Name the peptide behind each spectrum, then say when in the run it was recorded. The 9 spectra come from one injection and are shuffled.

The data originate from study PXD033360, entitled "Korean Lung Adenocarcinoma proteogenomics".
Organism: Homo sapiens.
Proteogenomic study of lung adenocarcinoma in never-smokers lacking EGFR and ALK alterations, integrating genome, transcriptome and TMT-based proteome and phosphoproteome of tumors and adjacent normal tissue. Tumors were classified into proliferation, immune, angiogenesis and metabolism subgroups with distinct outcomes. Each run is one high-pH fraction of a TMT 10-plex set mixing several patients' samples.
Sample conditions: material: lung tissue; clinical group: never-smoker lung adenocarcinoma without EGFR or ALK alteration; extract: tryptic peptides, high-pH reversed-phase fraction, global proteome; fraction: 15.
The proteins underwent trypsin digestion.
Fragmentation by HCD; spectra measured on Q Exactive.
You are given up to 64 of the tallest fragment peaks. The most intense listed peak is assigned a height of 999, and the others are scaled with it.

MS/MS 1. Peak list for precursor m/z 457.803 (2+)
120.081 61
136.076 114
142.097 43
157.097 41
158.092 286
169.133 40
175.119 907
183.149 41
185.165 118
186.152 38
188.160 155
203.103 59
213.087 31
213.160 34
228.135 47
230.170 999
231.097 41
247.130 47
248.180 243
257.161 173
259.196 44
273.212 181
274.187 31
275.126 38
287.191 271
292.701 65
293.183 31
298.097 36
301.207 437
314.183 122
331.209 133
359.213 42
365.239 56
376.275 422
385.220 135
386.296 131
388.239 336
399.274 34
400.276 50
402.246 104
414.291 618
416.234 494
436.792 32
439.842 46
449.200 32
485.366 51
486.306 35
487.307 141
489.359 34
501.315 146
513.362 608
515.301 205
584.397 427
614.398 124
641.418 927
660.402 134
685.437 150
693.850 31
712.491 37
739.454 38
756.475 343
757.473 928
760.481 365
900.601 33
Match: [TMT6plex]-ALVAGVR - 99%
Marked peaks: 230.170 (whole tag), 641.418 (b5), 175.119 (y1), 414.291 (b2), 513.362 (b3), 301.207 (b1), 584.397 (b4), 158.092 (y1-NH3), 273.212 (a1), 257.161 (y2-NH3), 501.315 (y5), 385.220 (y4-NH3), 331.209 (y3), 386.296 (a2), 614.398 (y6), 314.183 (y3-NH3), 185.165 (internal LV-CO), 402.246 (y4), 485.366 (a3), 228.135 (internal VAG), 157.097 (internal GV), 213.160 (internal LV), 274.187 (y2)
RT (min): 108.9

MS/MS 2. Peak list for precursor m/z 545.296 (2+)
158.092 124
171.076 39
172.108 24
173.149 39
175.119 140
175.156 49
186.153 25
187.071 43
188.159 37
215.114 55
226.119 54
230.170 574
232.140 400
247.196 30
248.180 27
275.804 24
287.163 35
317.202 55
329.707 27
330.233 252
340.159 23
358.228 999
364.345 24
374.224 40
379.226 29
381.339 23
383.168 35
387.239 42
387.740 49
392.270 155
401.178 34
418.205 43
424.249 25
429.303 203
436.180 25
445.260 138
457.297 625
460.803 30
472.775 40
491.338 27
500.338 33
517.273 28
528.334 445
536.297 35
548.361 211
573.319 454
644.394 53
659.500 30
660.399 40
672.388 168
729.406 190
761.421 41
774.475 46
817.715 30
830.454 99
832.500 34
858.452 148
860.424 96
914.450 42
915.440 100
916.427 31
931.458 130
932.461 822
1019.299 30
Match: [TMT6plex]-SGAQVGEGR - 99%
Marked peaks: 230.170 (whole tag), 573.319 (b4), 232.140 (y2), 729.406 (b6), 672.388 (b5), 858.452 (b7), 175.119 (y1), 445.260 (b3), 158.092 (y1-NH3), 830.454 (a7), 317.202 (b1), 215.114 (y2-NH3), 644.394 (a5), 418.205 (y4), 374.224 (b2), 401.178 (y4-NH3), 517.273 (y5)
RT (min): 70.0

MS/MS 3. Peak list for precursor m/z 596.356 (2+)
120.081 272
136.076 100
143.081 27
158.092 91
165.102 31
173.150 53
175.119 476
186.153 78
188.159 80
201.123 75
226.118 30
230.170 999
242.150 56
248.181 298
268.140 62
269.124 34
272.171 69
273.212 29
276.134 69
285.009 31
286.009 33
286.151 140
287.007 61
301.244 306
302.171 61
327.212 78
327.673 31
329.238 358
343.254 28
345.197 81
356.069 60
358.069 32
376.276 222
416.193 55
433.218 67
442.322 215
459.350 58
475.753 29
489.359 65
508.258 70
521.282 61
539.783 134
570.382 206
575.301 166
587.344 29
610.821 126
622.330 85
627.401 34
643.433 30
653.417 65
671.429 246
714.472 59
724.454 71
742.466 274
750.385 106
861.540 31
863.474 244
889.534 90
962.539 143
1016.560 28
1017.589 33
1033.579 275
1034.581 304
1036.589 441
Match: [TMT6plex]-VIQTAFQR - 99%
Marked peaks: 230.170 (whole tag), 175.119 (y1), 329.238 (b1), 301.244 (a1), 742.466 (b5), 120.081 (imm(F)), 671.429 (b4), 863.474 (y7), 442.322 (b2), 570.382 (b3), 286.151 (y2-NH3), 750.385 (y6), 158.092 (y1-NH3), 889.534 (b6), 622.330 (y5), 724.454 (b5-H2O), 276.134 (internal FQ), 433.218 (y3-NH3), 653.417 (b4-H2O), 521.282 (y4), 714.472 (a5), 242.150 (internal IQ), 1017.589 (b7), 861.540 (a6), 643.433 (a4), 587.344 (prec-H2O++)
RT (min): 127.1

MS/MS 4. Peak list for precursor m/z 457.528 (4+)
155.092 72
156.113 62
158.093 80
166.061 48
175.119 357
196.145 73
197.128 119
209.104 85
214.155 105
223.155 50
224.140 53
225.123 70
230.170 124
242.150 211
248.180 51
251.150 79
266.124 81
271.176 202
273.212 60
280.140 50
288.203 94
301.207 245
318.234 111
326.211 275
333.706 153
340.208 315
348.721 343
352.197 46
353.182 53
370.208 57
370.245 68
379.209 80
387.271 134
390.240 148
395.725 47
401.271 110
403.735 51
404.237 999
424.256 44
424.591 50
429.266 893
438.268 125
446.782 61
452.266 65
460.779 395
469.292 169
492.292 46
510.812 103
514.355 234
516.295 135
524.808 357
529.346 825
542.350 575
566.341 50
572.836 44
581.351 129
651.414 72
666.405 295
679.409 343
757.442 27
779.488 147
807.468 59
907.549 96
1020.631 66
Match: [TMT6plex]-AQLHQLQLHAAVLR - 99%
Marked peaks: 404.237 (b5++), 429.266 (b2), 529.346 (y5), 542.350 (b3), 460.779 (b6++), 524.808 (b7++), 175.119 (y1), 679.409 (b4), 340.208 (b4++), 666.405 (y6), 301.207 (b1), 514.355 (a3), 242.150 (internal QL), 271.176 (y2-NH3), 333.706 (y6++), 779.488 (y7), 516.295 (b7-NH3++), 387.271 (y3), 581.351 (b8++), 230.170 (whole tag), 401.271 (a2), 214.155 (internal QL-CO), 907.549 (y8), 288.203 (y2), 209.104 (internal HA), 266.124 (internal HQ), 379.209 (internal QLH), 158.093 (y1-NH3), 251.150 (internal LH), 651.414 (a4), 370.245 (y3-NH3), 1020.631 (y9), 452.266 (b6-NH3++), 273.212 (a1), 807.468 (b5), 370.208 (internal QLQ), 280.140 (internal HAA), 223.155 (internal LH-CO), 566.341 (y10-NH3++), 395.725 (b5-NH3++), 492.292 (internal LHQL), 572.836 (b8-NH3++)
RT (min): 118.7

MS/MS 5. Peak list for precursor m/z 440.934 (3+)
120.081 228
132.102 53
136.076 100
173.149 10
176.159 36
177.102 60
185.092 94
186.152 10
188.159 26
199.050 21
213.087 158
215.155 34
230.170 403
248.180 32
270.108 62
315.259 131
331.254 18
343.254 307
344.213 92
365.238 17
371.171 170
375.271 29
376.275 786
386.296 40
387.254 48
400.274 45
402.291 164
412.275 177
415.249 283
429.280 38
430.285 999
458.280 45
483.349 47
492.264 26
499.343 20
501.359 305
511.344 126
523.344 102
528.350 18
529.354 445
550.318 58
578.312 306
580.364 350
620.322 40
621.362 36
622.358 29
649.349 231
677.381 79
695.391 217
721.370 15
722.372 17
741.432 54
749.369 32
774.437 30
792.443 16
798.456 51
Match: [TMT6plex]-LSVPDGFK[TMT6plex] - 99%
Marked peaks: 430.285 (b2), 376.275 (y1), 529.354 (b3), 230.170 (whole tag), 580.364 (y3), 343.254 (b1), 501.359 (a3), 120.081 (imm(F)), 695.391 (y4), 412.275 (b2-H2O), 402.291 (a2), 213.087 (internal PD), 315.259 (a1), 511.344 (b3-H2O), 523.344 (y2), 185.092 (internal PD-CO), 677.381 (y4-H2O), 270.108 (internal PDG), 741.432 (b5), 798.456 (b6), 774.437 (y5-H2O), 792.443 (y5)
RT (min): 149.7

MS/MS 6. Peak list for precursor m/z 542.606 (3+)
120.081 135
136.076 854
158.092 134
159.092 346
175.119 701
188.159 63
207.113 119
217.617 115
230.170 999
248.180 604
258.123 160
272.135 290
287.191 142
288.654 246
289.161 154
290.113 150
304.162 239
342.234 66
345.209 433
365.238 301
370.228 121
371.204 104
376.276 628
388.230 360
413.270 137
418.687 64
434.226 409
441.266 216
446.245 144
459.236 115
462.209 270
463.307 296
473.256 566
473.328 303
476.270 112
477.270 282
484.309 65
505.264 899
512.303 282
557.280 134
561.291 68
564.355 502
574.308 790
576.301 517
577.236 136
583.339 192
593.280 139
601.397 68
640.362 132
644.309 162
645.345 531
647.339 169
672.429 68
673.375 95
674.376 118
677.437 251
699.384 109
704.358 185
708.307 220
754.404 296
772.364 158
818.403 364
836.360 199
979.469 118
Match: [TMT6plex]-GM[Oxidation]AAAGNYAWVNR - 99%
Marked peaks: 230.170 (whole tag), 505.264 (b3), 136.076 (imm(Y)), 574.308 (y4), 175.119 (y1), 645.345 (y5), 576.301 (b4), 434.226 (b2), 818.403 (b7), 388.230 (y3), 159.092 (imm(W)), 754.404 (b7-CH4SO), 272.135 (y2-NH3), 512.303 (b4-CH4SO), 477.270 (a3), 441.266 (b3-CH4SO), 583.339 (b5-CH4SO), 704.358 (b6), 647.339 (b5), 258.123 (internal AW), 289.161 (y2), 287.191 (b1), 557.280 (y4-NH3), 158.092 (y1-NH3), 640.362 (b6-CH4SO), 370.228 (b2-CH4SO), 979.469 (y8), 371.204 (y3-NH3)
Apparently also in the isolation window: [TMT6plex]-TDM[Oxidation]DQIITSK[TMT6plex], charge 3, m/z 542.63; its peaks: 376.276 (y1), 446.245 (b2), 463.307 (y2), 564.355 (y3), 593.280 (b3), 677.437 (y4), 708.307 (b4), 836.360 (b5)
RT (min): 119.9

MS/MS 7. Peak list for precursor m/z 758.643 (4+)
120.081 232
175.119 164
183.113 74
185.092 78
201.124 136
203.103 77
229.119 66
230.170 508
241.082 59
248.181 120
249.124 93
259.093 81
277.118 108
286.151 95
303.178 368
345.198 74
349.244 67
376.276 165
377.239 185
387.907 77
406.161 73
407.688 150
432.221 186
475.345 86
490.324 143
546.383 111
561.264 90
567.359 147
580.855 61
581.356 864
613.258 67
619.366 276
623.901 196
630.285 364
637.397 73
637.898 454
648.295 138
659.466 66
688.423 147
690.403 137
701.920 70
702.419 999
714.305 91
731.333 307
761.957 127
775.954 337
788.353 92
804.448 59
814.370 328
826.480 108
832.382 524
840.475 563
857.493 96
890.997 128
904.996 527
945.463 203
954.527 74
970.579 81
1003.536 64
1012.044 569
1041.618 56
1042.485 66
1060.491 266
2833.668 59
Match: [TMT6plex]-FLEANK[TMT6plex]IEFEEVDITM[Oxidation]SEEQR - 90%
Marked peaks: 702.419 (b8++), 581.356 (b6++), 1012.044 (b13++), 840.475 (b10++), 904.996 (b11++), 832.382 (y7-CH4SO), 230.170 (whole tag), 637.898 (b7++), 303.178 (y2), 630.285 (y5-H2O), 775.954 (b9++), 731.333 (y6-CH4SO), 619.366 (b3), 1060.491 (y9-CH4SO), 120.081 (imm(F)), 945.463 (y8-CH4SO), 432.221 (y3), 377.239 (b1), 175.119 (y1), 490.324 (b2), 648.295 (y5), 690.403 (b4), 201.124 (internal EV-CO), 277.118 (internal EF), 286.151 (y2-NH3), 249.124 (internal EF-CO), 561.264 (y4), 259.093 (internal EE), 954.527 (b12++), 406.161 (internal EFE), 349.244 (a1), 229.119 (internal EV), 1003.536 (b13-NH3++), 804.448 (b5), 241.082 (internal EE-H2O)
Apparently also in the isolation window: [TMT6plex]-DLNSVVIAVK[TMT6plex], charge 2, m/z 758.48; its peaks: 376.276 (y1), 475.345 (y2), 546.383 (y3), 659.466 (y4), 857.493 (b6), 970.579 (b7), 1041.618 (b8)
RT (min): 155.4

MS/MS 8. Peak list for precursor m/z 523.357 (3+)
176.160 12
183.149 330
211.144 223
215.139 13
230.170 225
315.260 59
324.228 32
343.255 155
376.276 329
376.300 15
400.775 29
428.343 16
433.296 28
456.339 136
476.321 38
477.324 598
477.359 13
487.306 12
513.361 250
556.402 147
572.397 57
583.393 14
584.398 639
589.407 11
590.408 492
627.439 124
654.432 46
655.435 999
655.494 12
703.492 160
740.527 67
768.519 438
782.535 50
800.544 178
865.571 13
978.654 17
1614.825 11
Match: [TMT6plex]-LLGAALPLLTK[TMT6plex] - 99%
Marked peaks: 655.435 (b5), 584.398 (b4), 477.324 (y2), 590.408 (y3), 768.519 (b6), 183.149 (internal LP-CO), 376.276 (y1), 513.361 (b3), 230.170 (whole tag), 211.144 (internal LP), 800.544 (y5), 703.492 (y4), 343.255 (b1), 556.402 (a4), 456.339 (b2), 627.439 (a5), 740.527 (a6), 315.260 (a1), 572.397 (y3-H2O), 782.535 (y5-H2O), 324.228 (internal LPL), 400.775 (y5++), 978.654 (b8), 428.343 (a2), 865.571 (b7), 215.139 (internal LT)
RT (min): 175.3

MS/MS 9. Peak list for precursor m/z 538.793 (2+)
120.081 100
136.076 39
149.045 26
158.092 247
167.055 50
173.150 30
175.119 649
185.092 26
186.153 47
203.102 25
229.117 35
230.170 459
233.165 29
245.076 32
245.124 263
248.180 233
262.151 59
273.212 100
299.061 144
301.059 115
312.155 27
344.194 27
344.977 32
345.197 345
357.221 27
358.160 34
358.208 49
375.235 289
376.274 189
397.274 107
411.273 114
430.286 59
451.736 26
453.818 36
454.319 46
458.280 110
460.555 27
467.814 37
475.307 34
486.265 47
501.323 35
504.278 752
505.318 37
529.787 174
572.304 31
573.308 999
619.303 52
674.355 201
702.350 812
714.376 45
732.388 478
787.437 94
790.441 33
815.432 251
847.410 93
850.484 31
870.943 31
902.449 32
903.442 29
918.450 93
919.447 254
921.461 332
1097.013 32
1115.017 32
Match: [TMT6plex]-DLDELSR - 99%
Marked peaks: 573.308 (b3), 702.350 (b4), 504.278 (y4), 175.119 (y1), 732.388 (y6), 230.170 (whole tag), 345.197 (b1), 375.235 (y3), 245.124 (y2-NH3), 815.432 (b5), 158.092 (y1-NH3), 674.355 (a4), 529.787 (prec-H2O++), 458.280 (b2), 787.437 (a5), 430.286 (a2), 262.151 (y2), 619.303 (y5), 358.208 (y3-NH3), 486.265 (y4-H2O), 714.376 (y6-H2O), 229.117 (internal LD), 358.160 (internal LDE), 245.076 (internal DE), 357.221 (y3-H2O)
RT (min): 118.1